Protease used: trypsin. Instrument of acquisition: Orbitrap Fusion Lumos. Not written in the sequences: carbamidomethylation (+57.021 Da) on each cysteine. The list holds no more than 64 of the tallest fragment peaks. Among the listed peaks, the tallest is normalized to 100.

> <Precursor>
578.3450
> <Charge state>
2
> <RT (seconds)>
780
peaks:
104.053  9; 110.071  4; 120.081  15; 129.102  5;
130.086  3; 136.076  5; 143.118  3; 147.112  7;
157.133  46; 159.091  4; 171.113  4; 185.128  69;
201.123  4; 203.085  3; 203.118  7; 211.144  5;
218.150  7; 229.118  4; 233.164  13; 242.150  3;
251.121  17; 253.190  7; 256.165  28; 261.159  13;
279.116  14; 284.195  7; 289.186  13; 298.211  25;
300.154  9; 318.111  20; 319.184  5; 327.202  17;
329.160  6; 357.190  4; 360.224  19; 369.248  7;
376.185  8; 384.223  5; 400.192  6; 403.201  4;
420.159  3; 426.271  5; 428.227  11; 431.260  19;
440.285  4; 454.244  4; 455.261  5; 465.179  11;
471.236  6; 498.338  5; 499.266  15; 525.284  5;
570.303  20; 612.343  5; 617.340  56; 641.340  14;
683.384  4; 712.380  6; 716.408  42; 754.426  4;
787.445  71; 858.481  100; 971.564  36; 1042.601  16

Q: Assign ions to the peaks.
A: [(147.112, "y1"), (218.150, "y2"), (289.186, "y3"), (360.224, "y4"), (431.260, "y5"), (617.340, "y6"), (716.408, "y7"), (787.445, "y8"), (858.481, "y9"), (971.564, "y10"), (1042.601, "y11"), (185.128, "b2"), (298.211, "b3"), (369.248, "b4"), (440.285, "b5"), (129.102, "y1-H2O"), (130.086, "y1-NH3"), (201.123, "y2-NH3"), (157.133, "a2"), (143.118, "internal-AV-CO"), (171.113, "internal-AV"), (242.150, "internal-AAV"), (256.165, "internal-AIA"), (327.202, "internal-AIAA"), (329.160, "internal-WAA"), (357.190, "internal-AVW"), (428.227, "internal-AAVW"), (159.091, "imm(W)")]

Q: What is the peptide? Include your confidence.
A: LAIAAVWAAAAK (99%)